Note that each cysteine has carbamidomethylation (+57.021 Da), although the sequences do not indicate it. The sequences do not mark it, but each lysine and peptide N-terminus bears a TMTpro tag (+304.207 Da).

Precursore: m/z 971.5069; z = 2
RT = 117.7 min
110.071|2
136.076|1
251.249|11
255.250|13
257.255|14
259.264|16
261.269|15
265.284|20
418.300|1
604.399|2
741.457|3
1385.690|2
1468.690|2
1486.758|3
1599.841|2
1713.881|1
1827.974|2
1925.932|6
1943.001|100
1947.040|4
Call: IGAFGYMECSAK
Posterior probability: 60%
Not ruled out: something unlisted, probability 40%
Peak identities: 136.076 = immonium Y, 418.300 = b1

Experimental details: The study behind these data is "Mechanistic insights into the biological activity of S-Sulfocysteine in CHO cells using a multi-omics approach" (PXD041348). The sample is from Cricetulus griseus. Conditions of this sample: run type: fraction series; strain: CHO-K1 GS; material: cells; extract: tryptic peptides, high pH reversed-phase fraction; fraction: fraction 4. Proteins were proteolysed with trypsin. Instrument used: timsTOF Pro.